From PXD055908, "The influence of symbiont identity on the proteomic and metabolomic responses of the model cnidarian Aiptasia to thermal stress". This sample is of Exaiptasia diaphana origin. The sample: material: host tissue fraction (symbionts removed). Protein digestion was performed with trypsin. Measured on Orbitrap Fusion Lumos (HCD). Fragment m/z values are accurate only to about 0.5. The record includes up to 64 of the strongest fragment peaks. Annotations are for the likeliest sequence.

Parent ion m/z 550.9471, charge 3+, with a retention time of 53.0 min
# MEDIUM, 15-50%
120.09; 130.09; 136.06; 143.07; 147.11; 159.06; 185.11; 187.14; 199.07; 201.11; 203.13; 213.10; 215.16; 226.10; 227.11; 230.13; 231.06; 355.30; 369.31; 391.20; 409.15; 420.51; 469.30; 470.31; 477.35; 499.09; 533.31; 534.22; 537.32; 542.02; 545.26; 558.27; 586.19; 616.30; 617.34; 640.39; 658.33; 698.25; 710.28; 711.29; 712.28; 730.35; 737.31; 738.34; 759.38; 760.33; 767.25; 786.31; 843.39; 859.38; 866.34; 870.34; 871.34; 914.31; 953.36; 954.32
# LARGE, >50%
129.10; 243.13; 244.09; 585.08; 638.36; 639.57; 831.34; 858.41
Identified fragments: 129.10 = y1-H2O | 585.08 = b5 | 639.57 = y11++ | 638.36 = y5 | 545.26 = precursor-H2O+++ | 737.31 = y6 | 698.25 = b6 | 953.36 = y8 | 147.11 = y1 | 409.15 = y3 | 866.34 = y7 | 477.35 = y8++ | 369.31 = y6++ | 914.31 = b8 | 537.32 = y4 | 767.25 = b7-H2O | 120.09 = F immonium | 738.34 = y6 iso1 | 187.14 = b3++ | 391.20 = y3-H2O | 954.32 = y8 iso1 | 586.19 = b5 iso1
Best match: (ac)-SDKPDISEVTKFDK, probability 0.99
Calculated mass: 1649.8148 Da | Precursor mass error: +2.8 ppm | Bond coverage: 9 of 13 | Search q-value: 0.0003 | Species: Exaiptasia diaphana | Precursor neutral mass: 1649.819 Da | Residues the ladder does not order: S1-K3, P4-D5, F12-D13